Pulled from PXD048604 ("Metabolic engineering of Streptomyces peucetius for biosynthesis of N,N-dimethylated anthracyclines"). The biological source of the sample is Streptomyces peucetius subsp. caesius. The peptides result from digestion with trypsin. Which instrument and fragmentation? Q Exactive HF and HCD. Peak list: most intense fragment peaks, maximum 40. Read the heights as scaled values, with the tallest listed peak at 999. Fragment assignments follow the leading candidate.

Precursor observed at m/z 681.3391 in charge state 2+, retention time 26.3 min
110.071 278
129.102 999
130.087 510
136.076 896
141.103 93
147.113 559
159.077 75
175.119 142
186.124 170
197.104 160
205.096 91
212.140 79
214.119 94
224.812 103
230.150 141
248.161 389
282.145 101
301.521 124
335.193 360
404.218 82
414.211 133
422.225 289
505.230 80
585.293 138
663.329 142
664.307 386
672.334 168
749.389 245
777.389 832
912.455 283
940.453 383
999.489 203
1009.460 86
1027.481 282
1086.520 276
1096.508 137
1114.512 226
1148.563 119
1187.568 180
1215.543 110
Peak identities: y1-H2O = 129.10 | y1-NH3 = 130.09 | imm. Y = 136.08 | y1 = 147.11 | b2-NH3 = 197.10 | y2-H2O = 230.15 | y2 = 248.16 | y3 = 335.19 | y4-H2O = 404.22 | b4 = 414.21 | y4 = 422.23 | y5 = 585.29 | b6 = 664.31 | parent-H2O²⁺ = 672.33 | b7 = 777.39 | a8 = 912.46 | b8 = 940.45 | a9 = 999.49 | b9 = 1027.48 | a10 = 1086.52 | b10-H2O = 1096.51 | b10 = 1114.51 | y10 = 1148.56
Interpretation: GRAEYSLYSSTK, probability 99%
Modifications: none; Calculated mass: 1360.6623 Da; Precursor mass error: +1.0 ppm; Intensity explained: 78%; Backbone bonds with an ion: 8 of 11; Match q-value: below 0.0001; Source protein: 2-C-methyl-D-erythritol 4-phosphate cytidylyltransferase (ispD, A0ABY6I547); Taxon: Streptomyces peucetius; Residues whose order the peaks leave open: G1-R2, A3-E4, Y5-S6